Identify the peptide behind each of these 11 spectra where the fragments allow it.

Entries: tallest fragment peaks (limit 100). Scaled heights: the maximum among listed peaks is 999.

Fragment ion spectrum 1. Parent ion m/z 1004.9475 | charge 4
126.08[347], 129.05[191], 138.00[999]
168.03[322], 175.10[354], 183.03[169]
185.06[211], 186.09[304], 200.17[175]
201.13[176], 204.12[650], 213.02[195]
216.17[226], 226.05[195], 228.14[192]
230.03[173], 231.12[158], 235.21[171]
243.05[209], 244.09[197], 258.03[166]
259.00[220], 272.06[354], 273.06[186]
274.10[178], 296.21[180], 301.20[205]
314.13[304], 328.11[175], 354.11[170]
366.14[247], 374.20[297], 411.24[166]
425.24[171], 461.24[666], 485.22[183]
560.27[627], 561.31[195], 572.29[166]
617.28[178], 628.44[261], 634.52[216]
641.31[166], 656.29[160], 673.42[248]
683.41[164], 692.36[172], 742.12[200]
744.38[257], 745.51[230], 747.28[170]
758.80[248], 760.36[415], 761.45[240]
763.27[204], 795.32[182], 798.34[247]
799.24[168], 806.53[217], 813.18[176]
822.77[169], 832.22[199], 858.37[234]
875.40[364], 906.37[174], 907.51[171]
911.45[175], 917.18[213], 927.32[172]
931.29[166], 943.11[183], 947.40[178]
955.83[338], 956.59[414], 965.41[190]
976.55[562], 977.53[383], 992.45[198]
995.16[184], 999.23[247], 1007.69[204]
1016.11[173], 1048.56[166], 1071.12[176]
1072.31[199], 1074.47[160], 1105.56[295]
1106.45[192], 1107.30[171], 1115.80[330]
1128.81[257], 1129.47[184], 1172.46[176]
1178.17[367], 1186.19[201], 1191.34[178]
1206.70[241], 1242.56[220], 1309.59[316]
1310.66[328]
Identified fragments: no ion series assigned
Peptide candidates: none found

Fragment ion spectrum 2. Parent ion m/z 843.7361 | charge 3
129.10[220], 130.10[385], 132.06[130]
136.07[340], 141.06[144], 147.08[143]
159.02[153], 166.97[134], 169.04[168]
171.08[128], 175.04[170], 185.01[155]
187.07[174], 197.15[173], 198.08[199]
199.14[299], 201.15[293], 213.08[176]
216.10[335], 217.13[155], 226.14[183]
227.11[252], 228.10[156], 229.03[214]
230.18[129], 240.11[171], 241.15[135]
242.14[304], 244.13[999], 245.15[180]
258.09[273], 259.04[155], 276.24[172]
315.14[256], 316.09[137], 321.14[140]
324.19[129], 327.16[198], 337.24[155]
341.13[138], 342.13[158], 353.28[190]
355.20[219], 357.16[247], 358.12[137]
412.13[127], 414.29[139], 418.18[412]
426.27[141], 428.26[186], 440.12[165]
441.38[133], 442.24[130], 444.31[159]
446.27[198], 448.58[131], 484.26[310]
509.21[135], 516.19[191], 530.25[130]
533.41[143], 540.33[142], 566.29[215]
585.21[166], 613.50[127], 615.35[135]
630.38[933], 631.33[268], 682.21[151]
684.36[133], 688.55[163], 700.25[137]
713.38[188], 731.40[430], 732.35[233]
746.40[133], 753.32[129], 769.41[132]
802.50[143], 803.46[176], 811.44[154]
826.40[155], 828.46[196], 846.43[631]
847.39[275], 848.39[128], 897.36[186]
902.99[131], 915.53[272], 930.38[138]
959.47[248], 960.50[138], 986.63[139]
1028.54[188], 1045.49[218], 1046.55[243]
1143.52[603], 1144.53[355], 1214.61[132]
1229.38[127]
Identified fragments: 147.08 [y1]; 276.24 [y2]; 446.27 [y4]; 533.41 [y5]; 630.38 [y6]; 731.40 [y7]; 846.43 [y8]; 959.47 [y9]; 1143.52 [y23 2+]; 244.13 [b2]; 315.14 [b3]; 412.13 [b4]; 509.21 [b5]; 566.29 [b6]; 615.35 [b13 2+]; 129.10 [y1-H2O]; 130.10 [y1-NH3]; 428.26 [y4-H2O]; 713.38 [y7-H2O]; 828.46 [y8-H2O]; 226.14 [b2-H2O]; 216.10 [a2]; 811.44 [parent-H3PO4 3+]; 159.02 [Imm-W]; 631.33 [y6 13C]; 847.39 [y8 13C]; 960.50 [y9 13C]
Peptide candidates:
#1 GWAPPGPS[+79.9663]PSSGALDLLDTPSGLEK | fair, 75%
#2 GWAPPGPSPS[+79.9663]SGALDLLDTPSGLEK | speculative, 10%
#3 GWAPPGPSPSS[+79.9663]GALDLLDTPSGLEK | speculative, 10%

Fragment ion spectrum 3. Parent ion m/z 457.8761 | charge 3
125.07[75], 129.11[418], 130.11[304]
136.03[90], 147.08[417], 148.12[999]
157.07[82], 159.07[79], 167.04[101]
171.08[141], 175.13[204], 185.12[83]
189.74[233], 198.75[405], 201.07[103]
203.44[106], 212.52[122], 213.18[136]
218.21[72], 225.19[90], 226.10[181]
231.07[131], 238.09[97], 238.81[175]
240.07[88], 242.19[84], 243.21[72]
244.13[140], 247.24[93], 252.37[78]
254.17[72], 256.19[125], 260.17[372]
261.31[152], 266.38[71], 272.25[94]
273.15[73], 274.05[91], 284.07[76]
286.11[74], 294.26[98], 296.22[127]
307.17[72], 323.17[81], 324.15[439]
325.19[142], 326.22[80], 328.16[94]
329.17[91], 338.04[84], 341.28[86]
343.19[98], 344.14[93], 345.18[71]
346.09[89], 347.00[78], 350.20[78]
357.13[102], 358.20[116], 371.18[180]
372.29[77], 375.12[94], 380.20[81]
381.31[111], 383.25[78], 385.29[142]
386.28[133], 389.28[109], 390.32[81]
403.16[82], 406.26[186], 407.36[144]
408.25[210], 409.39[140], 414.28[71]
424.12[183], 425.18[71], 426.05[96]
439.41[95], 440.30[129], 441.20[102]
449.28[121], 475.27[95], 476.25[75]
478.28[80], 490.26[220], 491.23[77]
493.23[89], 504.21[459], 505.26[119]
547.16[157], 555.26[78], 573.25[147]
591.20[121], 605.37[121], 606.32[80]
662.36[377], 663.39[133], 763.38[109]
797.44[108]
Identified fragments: 147.08 [y1]; 260.17 [y2]; 389.28 [y3]; 490.26 [y4]; 605.37 [y5]; 662.36 [y6]; 763.38 [y7]; 324.15 [b2]; 242.19 [y2-H2O]; 371.18 [y3-H2O]; 226.10 [b2-H3PO4]; 403.16 [b3-H2O]; 504.21 [b4-H2O]; 591.20 [b5-H2O]; 129.11 [a1 or y1-H2O]; 491.23 [y4 13C]; 505.26 [b4-H2O 13C]; 663.39 [y6 13C]
Peptide candidates:
#1 RS[+79.9663]PTSTGDTELK | fair, 80%
#2 RSPT[+79.9663]STGDTELK | speculative, 10%
#3 RSPTS[+79.9663]TGDTELK | speculative, 5%

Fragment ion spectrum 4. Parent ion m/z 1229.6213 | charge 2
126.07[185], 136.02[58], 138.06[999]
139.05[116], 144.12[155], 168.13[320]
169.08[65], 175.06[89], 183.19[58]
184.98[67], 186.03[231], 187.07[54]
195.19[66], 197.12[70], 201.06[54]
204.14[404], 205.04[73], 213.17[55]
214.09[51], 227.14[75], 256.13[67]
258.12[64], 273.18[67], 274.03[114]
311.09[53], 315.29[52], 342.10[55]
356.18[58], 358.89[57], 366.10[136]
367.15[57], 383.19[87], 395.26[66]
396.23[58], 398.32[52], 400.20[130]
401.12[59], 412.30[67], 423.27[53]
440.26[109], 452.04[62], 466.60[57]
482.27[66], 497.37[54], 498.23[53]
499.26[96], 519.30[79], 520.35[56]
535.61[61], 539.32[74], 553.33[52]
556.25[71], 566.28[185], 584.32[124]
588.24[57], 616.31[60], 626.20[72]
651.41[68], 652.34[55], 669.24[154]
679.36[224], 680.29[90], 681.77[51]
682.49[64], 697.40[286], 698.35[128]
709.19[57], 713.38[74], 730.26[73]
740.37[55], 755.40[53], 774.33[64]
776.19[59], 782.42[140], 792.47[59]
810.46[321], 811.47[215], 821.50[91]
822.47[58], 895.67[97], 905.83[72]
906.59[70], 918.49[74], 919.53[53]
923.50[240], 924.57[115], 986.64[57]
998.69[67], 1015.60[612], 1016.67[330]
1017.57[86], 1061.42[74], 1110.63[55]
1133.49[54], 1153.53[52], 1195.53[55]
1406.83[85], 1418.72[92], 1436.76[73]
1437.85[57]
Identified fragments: no ion series assigned
Peptide candidates: not identified

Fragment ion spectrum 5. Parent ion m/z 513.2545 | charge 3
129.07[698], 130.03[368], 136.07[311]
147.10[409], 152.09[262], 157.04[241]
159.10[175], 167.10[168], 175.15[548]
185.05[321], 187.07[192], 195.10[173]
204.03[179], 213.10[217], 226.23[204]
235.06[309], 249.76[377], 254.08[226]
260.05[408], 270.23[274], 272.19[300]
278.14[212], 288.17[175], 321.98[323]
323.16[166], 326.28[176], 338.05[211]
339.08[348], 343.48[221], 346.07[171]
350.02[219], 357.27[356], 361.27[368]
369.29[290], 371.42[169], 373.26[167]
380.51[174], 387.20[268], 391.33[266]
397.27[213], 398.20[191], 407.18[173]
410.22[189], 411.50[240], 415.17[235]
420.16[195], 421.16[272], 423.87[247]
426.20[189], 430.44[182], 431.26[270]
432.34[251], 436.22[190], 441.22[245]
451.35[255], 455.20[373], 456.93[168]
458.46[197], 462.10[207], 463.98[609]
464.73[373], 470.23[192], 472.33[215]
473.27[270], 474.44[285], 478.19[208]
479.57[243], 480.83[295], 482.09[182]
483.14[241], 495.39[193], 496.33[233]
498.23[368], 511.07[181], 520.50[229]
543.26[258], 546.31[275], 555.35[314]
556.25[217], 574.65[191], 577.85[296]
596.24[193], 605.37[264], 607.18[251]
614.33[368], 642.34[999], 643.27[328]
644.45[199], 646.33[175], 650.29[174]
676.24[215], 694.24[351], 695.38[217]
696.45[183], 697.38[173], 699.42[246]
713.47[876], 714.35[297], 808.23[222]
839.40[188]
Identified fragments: 175.15 [y1]; 361.27 [y3]; 498.23 [y4]; 249.76 [y4 2+]; 555.35 [y5]; 642.34 [y6]; 713.47 [y7]; 357.27 [y7 2+]; 339.08 [y10 3+]; 270.23 [b2]; 420.16 [b3-NH3]; 614.33 [b6-H3PO4]; 129.07 [a1]; 480.83 [parent-H3PO4 3+]; 643.27 [y6 13C]; 714.35 [y7 13C]
Peptide candidates:
#1 RLS[+79.9663]STSLASGHSVR | tentative, 50%
#2 RLSS[+79.9663]TSLASGHSVR | speculative, 30%
#3 RLSST[+79.9663]SLASGHSVR | speculative, 15%

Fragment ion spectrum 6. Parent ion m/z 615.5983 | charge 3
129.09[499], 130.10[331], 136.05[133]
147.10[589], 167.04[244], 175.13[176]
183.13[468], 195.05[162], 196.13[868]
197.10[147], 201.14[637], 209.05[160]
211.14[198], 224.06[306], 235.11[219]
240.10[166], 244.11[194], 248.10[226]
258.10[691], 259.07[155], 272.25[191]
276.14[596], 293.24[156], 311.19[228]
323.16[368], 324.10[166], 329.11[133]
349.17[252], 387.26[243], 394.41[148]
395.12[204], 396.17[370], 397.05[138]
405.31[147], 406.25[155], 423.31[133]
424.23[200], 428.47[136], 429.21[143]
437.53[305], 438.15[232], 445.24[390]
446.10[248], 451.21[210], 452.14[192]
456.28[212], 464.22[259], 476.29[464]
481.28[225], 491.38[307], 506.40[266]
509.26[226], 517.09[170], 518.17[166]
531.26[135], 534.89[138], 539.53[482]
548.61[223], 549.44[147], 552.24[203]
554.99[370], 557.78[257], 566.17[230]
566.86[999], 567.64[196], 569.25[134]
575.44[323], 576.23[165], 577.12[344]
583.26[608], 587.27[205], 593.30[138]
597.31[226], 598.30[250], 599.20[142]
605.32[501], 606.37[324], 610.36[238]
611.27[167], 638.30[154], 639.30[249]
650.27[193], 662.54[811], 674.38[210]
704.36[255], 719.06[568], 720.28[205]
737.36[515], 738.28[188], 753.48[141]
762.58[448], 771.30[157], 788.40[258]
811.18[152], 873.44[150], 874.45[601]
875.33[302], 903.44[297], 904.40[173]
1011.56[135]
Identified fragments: 147.10 [y1]; 276.14 [y2]; 405.31 [y3]; 874.45 [y8]; 1011.56 [y9]; 506.40 [y9 2+]; 662.54 [y13 2+]; 719.06 [y14 2+]; 762.58 [y15 2+]; 811.18 [y16 2+]; 129.09 [y1-H2O]; 224.06 [b3-H3PO4]; 311.19 [b4-H3PO4]; 424.23 [b5-H3PO4]; 481.28 [b6-H3PO4]; 639.30 [b8-H3PO4]; 873.44 [b10-H3PO4]; 554.99 [y10 2+ or b11 2+]; 598.30 [y11 2+ or b12 2+]; 650.27 [y6 or b7]; 737.36 [y7 or b8]; 583.26 [parent-H3PO4 3+]; 875.33 [y8 13C]
Peptide candidates:
#1 GS[+79.9663]PSLGASPHHSSTGEEK | fair, 80%
#2 GSPS[+79.9663]LGASPHHSSTGEEK | speculative, 15%

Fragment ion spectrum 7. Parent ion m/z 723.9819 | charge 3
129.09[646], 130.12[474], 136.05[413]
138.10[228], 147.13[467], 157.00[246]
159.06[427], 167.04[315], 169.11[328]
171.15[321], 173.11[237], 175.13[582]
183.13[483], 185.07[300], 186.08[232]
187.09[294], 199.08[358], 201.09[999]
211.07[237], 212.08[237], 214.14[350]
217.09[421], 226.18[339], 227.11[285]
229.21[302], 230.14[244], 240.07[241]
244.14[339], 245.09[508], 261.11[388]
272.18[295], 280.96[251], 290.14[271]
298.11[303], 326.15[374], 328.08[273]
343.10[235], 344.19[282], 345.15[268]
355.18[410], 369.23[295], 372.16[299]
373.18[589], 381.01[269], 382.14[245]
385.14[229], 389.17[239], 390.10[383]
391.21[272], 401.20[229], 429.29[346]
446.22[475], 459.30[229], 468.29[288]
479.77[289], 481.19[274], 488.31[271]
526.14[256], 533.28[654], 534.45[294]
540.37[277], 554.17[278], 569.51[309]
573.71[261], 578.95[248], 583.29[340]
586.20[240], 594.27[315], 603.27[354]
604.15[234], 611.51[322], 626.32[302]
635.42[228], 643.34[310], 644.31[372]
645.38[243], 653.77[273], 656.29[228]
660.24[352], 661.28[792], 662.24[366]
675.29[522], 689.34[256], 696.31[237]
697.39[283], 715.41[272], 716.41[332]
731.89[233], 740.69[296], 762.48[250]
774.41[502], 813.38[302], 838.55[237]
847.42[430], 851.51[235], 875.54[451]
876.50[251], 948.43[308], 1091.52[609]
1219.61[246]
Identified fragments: no ion series assigned
Peptide candidates: not identified

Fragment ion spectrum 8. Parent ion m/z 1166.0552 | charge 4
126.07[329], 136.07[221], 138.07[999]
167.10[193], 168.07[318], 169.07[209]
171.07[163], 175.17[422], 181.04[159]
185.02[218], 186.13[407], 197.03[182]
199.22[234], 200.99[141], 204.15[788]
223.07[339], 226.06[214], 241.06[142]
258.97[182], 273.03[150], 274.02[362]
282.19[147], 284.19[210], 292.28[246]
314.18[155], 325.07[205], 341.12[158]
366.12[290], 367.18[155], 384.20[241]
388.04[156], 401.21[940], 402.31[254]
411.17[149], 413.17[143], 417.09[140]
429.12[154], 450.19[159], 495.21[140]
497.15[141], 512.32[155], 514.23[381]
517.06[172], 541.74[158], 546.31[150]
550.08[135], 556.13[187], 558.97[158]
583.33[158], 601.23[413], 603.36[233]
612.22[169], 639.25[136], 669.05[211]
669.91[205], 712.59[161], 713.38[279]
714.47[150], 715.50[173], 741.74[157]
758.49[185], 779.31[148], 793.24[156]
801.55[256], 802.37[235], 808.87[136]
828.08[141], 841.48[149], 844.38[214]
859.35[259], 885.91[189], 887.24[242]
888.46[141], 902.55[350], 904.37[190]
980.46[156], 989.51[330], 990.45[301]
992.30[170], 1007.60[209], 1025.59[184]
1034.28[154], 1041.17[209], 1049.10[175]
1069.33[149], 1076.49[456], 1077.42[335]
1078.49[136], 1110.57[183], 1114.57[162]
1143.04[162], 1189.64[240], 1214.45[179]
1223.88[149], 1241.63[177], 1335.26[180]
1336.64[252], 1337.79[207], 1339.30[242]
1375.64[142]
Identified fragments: no ion series assigned
Peptide candidates: no confident match

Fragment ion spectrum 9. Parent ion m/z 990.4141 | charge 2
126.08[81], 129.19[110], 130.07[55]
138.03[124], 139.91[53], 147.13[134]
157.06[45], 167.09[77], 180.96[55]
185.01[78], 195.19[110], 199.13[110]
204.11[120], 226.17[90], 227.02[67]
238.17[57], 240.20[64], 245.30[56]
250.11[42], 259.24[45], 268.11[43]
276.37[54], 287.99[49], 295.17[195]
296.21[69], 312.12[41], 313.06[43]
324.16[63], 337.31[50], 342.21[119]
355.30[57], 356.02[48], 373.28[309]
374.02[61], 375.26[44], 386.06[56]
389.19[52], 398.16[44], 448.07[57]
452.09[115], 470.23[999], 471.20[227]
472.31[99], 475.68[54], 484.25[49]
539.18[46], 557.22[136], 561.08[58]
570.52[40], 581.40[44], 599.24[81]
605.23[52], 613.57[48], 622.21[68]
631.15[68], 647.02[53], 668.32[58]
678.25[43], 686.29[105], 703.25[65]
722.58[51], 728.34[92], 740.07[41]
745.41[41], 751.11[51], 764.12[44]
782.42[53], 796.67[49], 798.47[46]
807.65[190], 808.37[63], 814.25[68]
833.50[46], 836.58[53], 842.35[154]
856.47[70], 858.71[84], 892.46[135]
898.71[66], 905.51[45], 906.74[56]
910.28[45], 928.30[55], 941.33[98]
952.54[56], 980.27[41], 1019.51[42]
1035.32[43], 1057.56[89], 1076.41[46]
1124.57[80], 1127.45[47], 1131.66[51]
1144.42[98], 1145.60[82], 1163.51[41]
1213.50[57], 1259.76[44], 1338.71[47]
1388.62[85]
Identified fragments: no ion series assigned
Peptide candidates: unidentified

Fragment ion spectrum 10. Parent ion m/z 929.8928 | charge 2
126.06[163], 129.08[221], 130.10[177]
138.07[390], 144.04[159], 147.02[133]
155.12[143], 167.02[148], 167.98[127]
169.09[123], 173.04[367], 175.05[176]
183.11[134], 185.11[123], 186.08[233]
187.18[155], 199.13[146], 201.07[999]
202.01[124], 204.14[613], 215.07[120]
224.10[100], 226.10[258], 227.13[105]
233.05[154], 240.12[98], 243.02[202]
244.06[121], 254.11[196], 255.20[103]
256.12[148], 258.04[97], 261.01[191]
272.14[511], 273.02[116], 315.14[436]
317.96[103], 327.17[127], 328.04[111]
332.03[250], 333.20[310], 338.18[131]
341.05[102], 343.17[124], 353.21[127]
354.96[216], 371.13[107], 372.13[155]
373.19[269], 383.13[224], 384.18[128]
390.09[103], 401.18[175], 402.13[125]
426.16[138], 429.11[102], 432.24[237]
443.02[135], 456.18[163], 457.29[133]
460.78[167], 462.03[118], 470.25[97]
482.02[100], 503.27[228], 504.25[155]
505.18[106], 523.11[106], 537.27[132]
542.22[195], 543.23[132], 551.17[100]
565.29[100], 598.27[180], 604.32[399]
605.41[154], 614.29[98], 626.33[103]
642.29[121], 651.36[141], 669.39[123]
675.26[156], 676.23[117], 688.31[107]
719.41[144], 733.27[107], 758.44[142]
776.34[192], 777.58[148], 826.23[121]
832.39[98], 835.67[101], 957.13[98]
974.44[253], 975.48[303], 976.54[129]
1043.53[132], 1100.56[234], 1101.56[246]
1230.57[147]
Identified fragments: 147.02 [y1]; 204.14 [y2]; 333.20 [y3]; 432.24 [y4]; 503.27 [y5]; 604.32 [y6]; 675.26 [y7]; 776.34 [y8]; 974.44 [y10]; 201.07 [b2]; 272.14 [b3]; 401.18 [b4]; 129.08 [y1-H2O]; 186.08 [y2-H2O]; 315.14 [y3-H2O]; 758.44 [y8-H2O]; 1043.53 [y11-H3PO4]; 1100.56 [y12-H3PO4]; 183.11 [b2-H2O]; 254.11 [b3-H2O]; 383.13 [b4-H2O]; 173.04 [a2]; 373.19 [a4]; 605.41 [y6 13C]
Peptide candidates:
#1 EAAEMEGS[+79.9663]PTTATAVEGK | good, 95%

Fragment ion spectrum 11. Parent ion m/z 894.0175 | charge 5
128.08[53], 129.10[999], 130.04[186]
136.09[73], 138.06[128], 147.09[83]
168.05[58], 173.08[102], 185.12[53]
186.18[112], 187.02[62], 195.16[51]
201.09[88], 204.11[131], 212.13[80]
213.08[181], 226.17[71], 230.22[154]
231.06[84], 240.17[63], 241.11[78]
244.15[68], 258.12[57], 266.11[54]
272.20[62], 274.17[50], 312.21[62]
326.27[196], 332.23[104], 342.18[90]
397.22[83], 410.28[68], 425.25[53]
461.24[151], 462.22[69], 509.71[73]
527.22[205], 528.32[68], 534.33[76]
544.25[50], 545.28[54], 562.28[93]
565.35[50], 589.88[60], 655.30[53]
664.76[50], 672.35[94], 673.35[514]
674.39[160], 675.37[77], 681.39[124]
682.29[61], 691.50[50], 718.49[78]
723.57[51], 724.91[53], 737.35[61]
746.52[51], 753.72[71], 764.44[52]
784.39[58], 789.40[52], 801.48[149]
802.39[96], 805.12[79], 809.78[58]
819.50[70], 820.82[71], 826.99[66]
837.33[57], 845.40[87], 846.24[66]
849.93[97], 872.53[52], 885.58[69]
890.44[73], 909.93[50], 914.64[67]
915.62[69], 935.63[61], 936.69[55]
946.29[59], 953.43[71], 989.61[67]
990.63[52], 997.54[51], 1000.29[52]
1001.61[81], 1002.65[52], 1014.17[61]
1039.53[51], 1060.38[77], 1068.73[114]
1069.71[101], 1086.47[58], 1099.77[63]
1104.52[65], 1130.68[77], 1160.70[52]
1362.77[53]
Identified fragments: 147.09 [y1]; 138.06 [y2 2+]; 332.23 [y3]; 461.24 [y4]; 673.35 [y6]; 801.48 [y7]; 914.64 [y8]; 1001.61 [y9]; 1362.77 [y12]; 201.09 [b2]; 845.40 [b15 2+]; 129.10 [y1-H2O]; 655.30 [y6-H2O]; 784.39 [y7-NH3]; 312.21 [b3-NH3]; 872.53 [b8-H2O]; 173.08 [a2]; 136.09 [Imm-Y]; 674.39 [y6 13C]; 802.39 [y7 13C]; 1002.65 [y9 13C]
Peptide candidates:
#1 VTKPDLVHQEAVDKEESYES[+79.9663]SGEHESLTMESLKPDEGKK | speculative, 25%
#2 VTKPDLVHQEAVDKEESYESSGEHES[+79.9663]LTMESLKPDEGKK | speculative, 25%
#3 VTKPDLVHQEAVDKEESYESS[+79.9663]GEHESLTMESLKPDEGKK | speculative, 20%
#4 VTKPDLVHQEAVDKEESY[+79.9663]ESSGEHESLTMESLKPDEGKK | speculative, 15%

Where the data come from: The sample originates from Mus musculus. Instrument = Orbitrap Fusion Lumos. Fragments were measured at unit resolution, so match them within 0.5 m/z.